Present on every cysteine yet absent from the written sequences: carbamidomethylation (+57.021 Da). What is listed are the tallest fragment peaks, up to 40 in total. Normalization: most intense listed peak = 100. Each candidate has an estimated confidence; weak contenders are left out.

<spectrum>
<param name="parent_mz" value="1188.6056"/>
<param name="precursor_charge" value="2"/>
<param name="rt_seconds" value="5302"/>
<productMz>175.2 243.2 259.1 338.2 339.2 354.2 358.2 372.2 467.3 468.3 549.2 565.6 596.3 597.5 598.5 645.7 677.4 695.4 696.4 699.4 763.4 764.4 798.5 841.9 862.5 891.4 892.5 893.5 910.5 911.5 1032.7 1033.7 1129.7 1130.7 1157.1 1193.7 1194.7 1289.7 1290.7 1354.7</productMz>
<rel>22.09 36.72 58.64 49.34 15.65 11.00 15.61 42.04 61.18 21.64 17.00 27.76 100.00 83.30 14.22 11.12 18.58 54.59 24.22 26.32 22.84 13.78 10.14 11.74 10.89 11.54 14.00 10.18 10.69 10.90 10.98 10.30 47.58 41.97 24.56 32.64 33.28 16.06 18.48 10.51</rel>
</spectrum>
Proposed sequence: [Gln->pyro-Glu]-QLLEEVQSICPPHVTIM[Oxidation]QVR
Confidence: confident
Modified residues: cyclisation to pyroglutamate on the N-terminus and oxidation on M17 | Elemental formula: C103H170N28O32S2 | Calculated mass: 2375.1977 Da | Backbone bonds with an ion: 10 of 19 | Measured neutral mass: 2375.197 Da | Stretches of unproven order: Q1-L3, Q7-S8, I9-C10, P11-H13, T15-I16, M17-V19
Labelled peaks: 596.3 b5, 467.3 b4, 695.4 b6, 338.2 b3, 1193.7 y10, 696.4 b6 13C, 763.4 y6, 175.2 y1, 468.3 b4 13C, 677.4 b6-H2O, 549.2 y4, 892.5 b8-H2O, 764.4 y6 13C, 862.5 y7, 910.5 b8

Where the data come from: The study asks whether mass spectrometry can characterise the proteome of the giant Salmonella phage SPN3US during liquid infection of Salmonella Typhimurium. Cultures were infected with phage or mock-infected with buffer and sampled at several time points after infection. Whole-cell proteins were separated by SDS-PAGE and each lane was cut into slices for LC-MS/MS. The sample: organism: Salmonella enterica serovar Typhimurium; material: cells; medium: M9CA medium with glucose. The proteins underwent trypsin digestion. Recorded on Orbitrap Fusion Lumos. MS2 resolution: low (0.5 m/z tolerance).